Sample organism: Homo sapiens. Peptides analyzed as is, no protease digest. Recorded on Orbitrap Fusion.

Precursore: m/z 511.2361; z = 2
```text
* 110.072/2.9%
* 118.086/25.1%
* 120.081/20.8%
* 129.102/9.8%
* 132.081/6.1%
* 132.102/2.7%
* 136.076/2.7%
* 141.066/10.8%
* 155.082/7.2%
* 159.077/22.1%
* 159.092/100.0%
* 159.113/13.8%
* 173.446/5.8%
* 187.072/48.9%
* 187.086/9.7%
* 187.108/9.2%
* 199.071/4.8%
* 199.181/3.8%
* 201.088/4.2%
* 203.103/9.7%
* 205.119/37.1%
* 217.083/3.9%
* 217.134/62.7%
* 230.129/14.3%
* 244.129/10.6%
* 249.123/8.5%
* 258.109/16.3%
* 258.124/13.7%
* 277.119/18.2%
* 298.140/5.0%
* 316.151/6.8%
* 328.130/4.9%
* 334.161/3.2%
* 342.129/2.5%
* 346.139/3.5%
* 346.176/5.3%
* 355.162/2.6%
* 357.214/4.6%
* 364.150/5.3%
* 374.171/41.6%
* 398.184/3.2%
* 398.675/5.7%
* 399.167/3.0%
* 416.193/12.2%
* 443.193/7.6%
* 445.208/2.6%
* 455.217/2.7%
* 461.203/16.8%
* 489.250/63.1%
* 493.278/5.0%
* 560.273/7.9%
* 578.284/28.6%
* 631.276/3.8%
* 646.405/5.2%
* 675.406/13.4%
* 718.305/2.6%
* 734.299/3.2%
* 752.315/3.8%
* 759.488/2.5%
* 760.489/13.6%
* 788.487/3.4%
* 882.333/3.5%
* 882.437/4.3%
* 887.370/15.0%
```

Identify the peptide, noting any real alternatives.
GEAWPFESV (very strong, 99%)

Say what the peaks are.
118.086 [y1 +V], 205.119 [y2 +S], 334.161 [y3 +E], 578.284 [y5 +PF], 187.072 [b2 +GE], 258.109 [b3 +A], 187.108 [y2-H2O], 316.151 [y3-H2O], 560.273 [y5-H2O], 159.077 [a2], 346.139 [FES-H2O internal], 364.150 [FES internal], 374.171 [PFE internal], 461.203 [PFES internal], 120.081 [imm(F)], 159.092 [imm(W)]

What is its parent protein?
Coiled-coil domain-containing protein 9 (CCDC9, Q9Y3X0), residues 523 to 531.

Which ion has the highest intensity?
The ion imm(W) gives the peak at m/z 159.092; it corresponds to the immonium ion of tryptophan.

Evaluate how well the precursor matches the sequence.
Theoretical m/z = 511.2349, thus error = +2.3 ppm.

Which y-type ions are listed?
y1, y2, y3 and y5.